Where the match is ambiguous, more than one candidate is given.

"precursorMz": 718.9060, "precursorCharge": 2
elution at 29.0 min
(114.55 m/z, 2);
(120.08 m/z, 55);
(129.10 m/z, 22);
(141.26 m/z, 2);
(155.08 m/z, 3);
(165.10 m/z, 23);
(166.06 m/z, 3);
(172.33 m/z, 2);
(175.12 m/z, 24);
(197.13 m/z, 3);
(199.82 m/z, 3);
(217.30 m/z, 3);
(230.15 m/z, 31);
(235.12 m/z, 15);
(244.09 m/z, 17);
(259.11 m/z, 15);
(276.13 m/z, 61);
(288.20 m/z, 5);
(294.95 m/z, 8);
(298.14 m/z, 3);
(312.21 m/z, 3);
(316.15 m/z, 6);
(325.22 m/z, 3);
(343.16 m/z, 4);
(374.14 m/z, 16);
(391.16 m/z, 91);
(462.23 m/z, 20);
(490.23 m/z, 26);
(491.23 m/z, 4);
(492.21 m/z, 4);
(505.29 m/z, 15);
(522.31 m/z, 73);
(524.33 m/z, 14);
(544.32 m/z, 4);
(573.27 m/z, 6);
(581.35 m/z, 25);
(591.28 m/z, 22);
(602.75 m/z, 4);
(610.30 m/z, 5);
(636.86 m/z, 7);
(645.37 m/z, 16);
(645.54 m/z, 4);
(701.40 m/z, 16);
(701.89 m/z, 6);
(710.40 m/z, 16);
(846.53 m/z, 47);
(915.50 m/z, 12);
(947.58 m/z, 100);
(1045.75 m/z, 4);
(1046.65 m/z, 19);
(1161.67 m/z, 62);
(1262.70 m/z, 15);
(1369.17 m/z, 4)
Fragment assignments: y1 +R at 175.12, y2 +L at 288.20, y4 +PH at 522.31, y7 +KPV at 846.53, y8 +T at 947.58, y9 +V at 1046.65, y10 +D at 1161.67, y10++ at 581.35, y11++ +Q at 645.37, b2 +FQ at 276.13, b3 +D at 391.16, b4 +V at 490.23, b5 +T at 591.28, b8 +KPV at 915.50, b11 +PHL at 1262.70, y4-NH3 at 505.29, y6-NH3 at 701.40, y11-NH3++ at 636.86, b2-NH3 at 259.11, b3-NH3 at 374.14, b5-H2O at 573.27, a4 at 462.23, precursor-NH3++ at 710.40, int. PV at 197.13, int. TK at 230.15, int. PH at 235.12, int. QD at 244.09, int. DVT-H2O at 298.14, int. DVT at 316.15, int. KPV at 325.22, int. QDV at 343.16, int. PVPHL at 544.32, imm(F) at 120.08
Peptide call: FQDVTKPVPHLR
Confidence: confident
Competing matches: none in contention
Elemental formula: C66H105N19O17; Calculated mass: 1435.7936 Da; Backbone bonds with an ion: 8 of 11; Neutral mass: 1435.797 Da

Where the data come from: Biological source: Homo sapiens. Ion dissociation was performed by HCD.